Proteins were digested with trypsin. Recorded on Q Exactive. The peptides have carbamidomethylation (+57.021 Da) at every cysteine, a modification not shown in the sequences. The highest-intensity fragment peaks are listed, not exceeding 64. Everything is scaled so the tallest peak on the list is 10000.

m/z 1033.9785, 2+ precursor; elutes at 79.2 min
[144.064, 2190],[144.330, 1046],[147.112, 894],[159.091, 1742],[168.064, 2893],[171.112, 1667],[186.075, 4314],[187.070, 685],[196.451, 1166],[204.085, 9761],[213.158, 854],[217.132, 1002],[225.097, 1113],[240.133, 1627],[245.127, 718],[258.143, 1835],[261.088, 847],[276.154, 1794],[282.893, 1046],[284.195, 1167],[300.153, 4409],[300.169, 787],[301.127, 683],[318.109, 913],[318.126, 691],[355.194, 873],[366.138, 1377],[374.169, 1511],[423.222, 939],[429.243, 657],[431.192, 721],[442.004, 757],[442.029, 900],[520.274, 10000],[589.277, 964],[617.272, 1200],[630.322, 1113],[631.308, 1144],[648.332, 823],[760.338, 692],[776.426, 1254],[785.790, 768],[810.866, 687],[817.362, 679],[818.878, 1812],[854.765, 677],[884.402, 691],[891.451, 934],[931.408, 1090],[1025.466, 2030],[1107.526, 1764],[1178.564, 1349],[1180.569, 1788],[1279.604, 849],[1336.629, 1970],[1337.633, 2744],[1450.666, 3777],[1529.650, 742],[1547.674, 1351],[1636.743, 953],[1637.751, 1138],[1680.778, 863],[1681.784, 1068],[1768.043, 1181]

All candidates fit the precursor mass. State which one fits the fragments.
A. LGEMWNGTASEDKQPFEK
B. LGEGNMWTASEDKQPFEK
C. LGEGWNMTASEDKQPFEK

Answer: A (LGEMWNGTASEDKQPFEK). Looking at matched b and y ions, we get 20 for A, 14 for B and 14 for C.

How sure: high
Marked peaks:
147.112 y1
276.154 y2
423.222 y3
520.274 y4
648.332 y5
776.426 y6
891.451 y7
1107.526 y9
1178.564 y10
1279.604 y11
1336.629 y12
1450.666 y13
1636.743 y14
818.878 y14²⁺
884.402 y15²⁺
171.112 b2
300.153 b3
431.192 b4
617.272 b5
1547.674 b14
258.143 y2-H2O
630.322 y5-H2O
631.308 y5-NH3
1529.650 b14-H2O
589.277 a5
1025.466 precursor-NH3²⁺
187.070 int GE
217.132 int PF-CO
245.127 int PF
261.088 int EM
301.127 int WN
318.109 int GEM
318.126 int MW
374.169 int PFE
159.091 immonium W
1337.633 y12 isotope
1637.751 y14 isotope